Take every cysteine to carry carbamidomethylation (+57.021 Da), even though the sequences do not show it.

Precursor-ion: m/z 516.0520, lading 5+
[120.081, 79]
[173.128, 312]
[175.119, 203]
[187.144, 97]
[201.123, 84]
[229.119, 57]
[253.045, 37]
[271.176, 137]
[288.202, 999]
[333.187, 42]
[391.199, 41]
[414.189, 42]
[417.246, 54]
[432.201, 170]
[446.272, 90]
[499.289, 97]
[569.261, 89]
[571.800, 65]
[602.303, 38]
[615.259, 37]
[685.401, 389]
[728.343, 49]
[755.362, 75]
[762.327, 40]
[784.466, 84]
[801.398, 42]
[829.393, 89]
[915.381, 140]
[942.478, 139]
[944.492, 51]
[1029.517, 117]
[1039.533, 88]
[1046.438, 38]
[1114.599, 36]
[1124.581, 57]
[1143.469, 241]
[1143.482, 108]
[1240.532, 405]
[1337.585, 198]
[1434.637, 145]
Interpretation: TVTIENHPHLPPPPMCSVHPCR
ID confidence: 99%
Competing matches: n/a
Mods: only the fixed ones
Formula: C111H174N34O31S3
Calculated mass: 2575.2246 Da
Precursor neutral mass: 2575.224 Da
Fragment assignments: 173.128 a2; 175.119 y1; 201.123 b2; 414.189 y10+++; 432.201 y3; 569.261 y4; 571.800 b10++; 755.362 y6; 915.381 y7; 1029.517 b9; 1046.438 y8; 1124.581 b10-H2O; 1143.482 y9; 1240.532 y10; 1337.585 y11; 1434.637 y12

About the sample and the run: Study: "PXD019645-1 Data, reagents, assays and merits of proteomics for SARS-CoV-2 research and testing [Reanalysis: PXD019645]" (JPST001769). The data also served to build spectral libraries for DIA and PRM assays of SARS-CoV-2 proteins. Protein digestion was performed with trypsin. The spectra were recorded on Orbitrap Fusion Lumos.